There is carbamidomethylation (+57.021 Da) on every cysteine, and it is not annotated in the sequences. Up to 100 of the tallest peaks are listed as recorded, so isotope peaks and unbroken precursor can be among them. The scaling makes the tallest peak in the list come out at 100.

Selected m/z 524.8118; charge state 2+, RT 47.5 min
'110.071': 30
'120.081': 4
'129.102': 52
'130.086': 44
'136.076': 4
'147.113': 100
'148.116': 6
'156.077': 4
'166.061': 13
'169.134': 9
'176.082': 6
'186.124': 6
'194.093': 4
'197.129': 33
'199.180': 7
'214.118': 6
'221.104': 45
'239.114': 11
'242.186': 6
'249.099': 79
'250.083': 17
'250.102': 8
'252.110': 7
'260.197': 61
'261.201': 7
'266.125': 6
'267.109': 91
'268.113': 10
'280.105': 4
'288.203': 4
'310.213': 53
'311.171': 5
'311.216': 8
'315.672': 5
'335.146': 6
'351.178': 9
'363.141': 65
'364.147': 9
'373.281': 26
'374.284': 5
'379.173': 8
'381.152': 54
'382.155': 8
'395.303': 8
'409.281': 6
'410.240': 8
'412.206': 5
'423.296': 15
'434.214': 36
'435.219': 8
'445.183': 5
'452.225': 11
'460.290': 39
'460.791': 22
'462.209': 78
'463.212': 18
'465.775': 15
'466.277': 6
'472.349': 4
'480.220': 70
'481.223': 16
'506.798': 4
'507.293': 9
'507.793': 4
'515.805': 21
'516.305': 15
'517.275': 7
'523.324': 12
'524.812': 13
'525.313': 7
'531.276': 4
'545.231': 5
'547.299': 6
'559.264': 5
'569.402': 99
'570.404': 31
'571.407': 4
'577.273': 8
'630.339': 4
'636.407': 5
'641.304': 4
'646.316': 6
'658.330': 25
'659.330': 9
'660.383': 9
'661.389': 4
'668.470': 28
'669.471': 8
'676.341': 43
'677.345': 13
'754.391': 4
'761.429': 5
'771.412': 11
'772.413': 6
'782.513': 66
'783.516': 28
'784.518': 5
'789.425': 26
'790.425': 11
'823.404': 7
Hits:
* EHNVPVIIK (confidence 0.99)
Modified residues: none | Chemical formula: C48H81N13O13 | Theoretical neutral mass: 1047.6077 Da | Mass error: +1.3 ppm | Matched intensity: 84% | Backbone bonds with an ion: 8 of 8 | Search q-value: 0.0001 | Order not fixed by the main ion series: none
Peak assignments:
110.071,imm. H
129.102,y1-H2O
130.086,y1-NH3
147.113,y1
148.116,y1 iso1
169.134,internal VP-CO
186.124,internal NV-CO
197.129,internal VP
214.118,internal NV
239.114,a2
242.186,y2-H2O
249.099,b2-H2O
250.102,b2-H2O iso1
252.110,internal HN
260.197,y2
261.201,y2 iso1
267.109,b2
268.113,b2 iso1
310.213,internal PVI
311.171,internal NVP
311.216,internal PVI iso1
351.178,internal HNV
363.141,b3-H2O
364.147,b3-H2O iso1
373.281,y3
374.284,y3 iso1
381.152,b3
382.155,b3 iso1
409.281,internal VPVI
410.240,internal NVPV
423.296,internal PVII
452.225,a4
460.290,y8++
460.791,y8++ iso1
462.209,b4-H2O
463.212,b4-H2O iso1
472.349,y4
480.220,b4
481.223,b4 iso1
515.805,precursor-H2O++
516.305,precursor-H2O++ iso1
524.812,precursor++
525.313,precursor++ iso1
559.264,b5-H2O
569.402,y5
570.404,y5 iso1
571.407,y5 iso2
577.273,b5
658.330,b6-H2O
659.330,b6-H2O iso1
668.470,y6
669.471,y6 iso1
676.341,b6
677.345,b6 iso1
761.429,a7
771.412,b7-H2O
772.413,b7-H2O iso1
782.513,y7
783.516,y7 iso1
784.518,y7 iso2
789.425,b7
790.425,b7 iso1

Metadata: Peptides were produced with trypsin as the protease. Acquisition details: instrument Orbitrap Exploris 480, fragmentation HCD.